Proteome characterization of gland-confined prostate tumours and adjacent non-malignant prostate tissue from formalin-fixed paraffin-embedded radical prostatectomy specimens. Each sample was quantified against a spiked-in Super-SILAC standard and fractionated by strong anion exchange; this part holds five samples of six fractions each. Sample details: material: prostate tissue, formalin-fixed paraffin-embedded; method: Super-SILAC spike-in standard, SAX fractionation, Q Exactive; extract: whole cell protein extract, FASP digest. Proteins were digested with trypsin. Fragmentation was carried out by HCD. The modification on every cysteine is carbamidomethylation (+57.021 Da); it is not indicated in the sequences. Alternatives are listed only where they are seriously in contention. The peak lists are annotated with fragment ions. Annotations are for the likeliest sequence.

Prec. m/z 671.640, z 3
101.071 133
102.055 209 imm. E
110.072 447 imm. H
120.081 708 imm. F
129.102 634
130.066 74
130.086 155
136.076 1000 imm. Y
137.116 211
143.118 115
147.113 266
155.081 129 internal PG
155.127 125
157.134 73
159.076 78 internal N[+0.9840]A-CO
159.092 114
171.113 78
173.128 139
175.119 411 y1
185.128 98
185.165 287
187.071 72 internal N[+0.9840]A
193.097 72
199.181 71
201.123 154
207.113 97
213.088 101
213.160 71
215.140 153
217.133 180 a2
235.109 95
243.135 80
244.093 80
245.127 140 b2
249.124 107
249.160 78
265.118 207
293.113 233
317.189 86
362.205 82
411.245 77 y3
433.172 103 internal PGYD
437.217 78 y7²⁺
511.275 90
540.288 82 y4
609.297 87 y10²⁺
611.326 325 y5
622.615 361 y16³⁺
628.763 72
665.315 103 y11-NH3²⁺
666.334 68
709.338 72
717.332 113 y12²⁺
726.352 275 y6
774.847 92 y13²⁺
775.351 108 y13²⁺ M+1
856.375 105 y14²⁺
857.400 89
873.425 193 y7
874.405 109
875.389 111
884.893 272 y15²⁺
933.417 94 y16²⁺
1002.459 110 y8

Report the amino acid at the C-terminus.
Arginine [R].

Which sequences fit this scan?
FPGYDSESKEFN[+0.9840]AEVHR
Chance of being right: 99%
Other candidates: none close